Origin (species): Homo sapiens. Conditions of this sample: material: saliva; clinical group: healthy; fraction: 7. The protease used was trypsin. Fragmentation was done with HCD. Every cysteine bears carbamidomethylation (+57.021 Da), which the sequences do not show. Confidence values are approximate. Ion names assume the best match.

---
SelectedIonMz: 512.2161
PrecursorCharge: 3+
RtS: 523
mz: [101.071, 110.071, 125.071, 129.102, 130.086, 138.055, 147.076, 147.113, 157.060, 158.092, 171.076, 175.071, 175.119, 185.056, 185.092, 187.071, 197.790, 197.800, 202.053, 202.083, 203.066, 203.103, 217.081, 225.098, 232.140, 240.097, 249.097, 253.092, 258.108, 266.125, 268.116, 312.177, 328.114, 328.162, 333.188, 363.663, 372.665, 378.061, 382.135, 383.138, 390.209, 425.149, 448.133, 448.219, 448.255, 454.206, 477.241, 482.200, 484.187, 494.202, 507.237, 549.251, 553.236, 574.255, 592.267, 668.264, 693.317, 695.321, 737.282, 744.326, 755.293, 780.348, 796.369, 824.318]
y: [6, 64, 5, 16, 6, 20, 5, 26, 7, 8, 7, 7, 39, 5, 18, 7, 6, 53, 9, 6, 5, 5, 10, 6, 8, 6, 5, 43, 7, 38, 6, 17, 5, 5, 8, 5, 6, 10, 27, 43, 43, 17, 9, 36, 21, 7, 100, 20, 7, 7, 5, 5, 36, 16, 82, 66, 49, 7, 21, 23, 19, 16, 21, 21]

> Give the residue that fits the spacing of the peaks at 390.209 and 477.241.
A gap of 87.032 fits serine (S), residue mass 87.032.

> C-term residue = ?
R = arginine.

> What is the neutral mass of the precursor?
That works out to 1533.626 Da: (m/z − 1.00728) × 3.

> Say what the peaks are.
  175.119 y1 +R
  232.140 y2 +G
  333.188 y3 +T
  390.209 y4 +G
  477.241 y5 +S
  592.267 y6 +D
  693.317 y7 +T
  780.348 y8 +S
  266.125 b2 +HQ
  482.200 b4 +Q(deam)S
  553.236 b5 +A
  668.264 b6 +D
  755.293 b7 +S
  158.092 y1-NH3
  574.255 y6-H2O
  249.097 b2-NH3
  268.116 b5-H2O^2
  737.282 b7-H2O
  824.318 b8-H2O
  454.206 a4
  147.076 internal-SS-CO
  157.060 internal-SS-H2O
  175.071 internal-SS
  185.056 internal-DS-H2O
  187.071 internal-AD
  203.066 internal-DS
  217.081 internal-Q(deam)S
  258.108 internal-QQ(deam)
  101.071 imm(Q)
  110.071 imm(H)

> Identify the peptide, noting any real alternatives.
HQQ(deam)SADSSTDSGTGR [confident, 98%]

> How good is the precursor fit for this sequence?
A theoretical m/z of 512.2170 puts the error at -1.7 ppm.